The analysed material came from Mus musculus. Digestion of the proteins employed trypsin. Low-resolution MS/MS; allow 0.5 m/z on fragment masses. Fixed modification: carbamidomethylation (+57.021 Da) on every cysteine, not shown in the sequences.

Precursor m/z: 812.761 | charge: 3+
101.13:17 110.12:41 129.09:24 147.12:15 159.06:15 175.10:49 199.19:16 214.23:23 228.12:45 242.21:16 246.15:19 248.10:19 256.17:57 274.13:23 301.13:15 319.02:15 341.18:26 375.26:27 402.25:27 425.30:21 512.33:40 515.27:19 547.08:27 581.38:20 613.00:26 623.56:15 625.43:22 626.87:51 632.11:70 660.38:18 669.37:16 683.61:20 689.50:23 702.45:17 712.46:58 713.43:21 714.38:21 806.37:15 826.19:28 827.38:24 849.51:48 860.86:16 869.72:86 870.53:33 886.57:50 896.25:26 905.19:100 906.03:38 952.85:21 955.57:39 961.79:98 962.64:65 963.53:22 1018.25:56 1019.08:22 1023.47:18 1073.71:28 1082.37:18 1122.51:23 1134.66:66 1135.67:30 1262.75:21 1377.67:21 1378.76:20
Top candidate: SSVQLLASCIDKGDLHSLHSLR [high]
Modified residues: only the fixed ones; Monoisotopic mass: 2435.2591 Da; Protein match: Xin actin-binding repeat-containing protein 1 (Xirp1, O70373); Location: 928-949; Stretches of unproven order: S1-V3, C9-I10, G13-D14, S20-R22
Peak labels:
110.12: immonium H
147.12: a2
175.10: b2 or y1
246.15: a3
256.17: b3-H2O
274.13: b3
375.26: y3
402.25: b4
425.30: y7^2+
512.33: y4
515.27: b5
625.43: y5
632.11: y11^2+
689.50: y12^2+
712.46: y6
713.43: y6 isotope
826.19: y14^2+
849.51: y7
869.72: y15^2+
905.19: y16^2+
961.79: y17^2+
962.64: y8
963.53: y8 isotope
1018.25: y18^2+
1082.37: y19^2+
1134.66: y10
1135.67: y10 isotope
1262.75: y11
1377.67: y12
1378.76: y12 isotope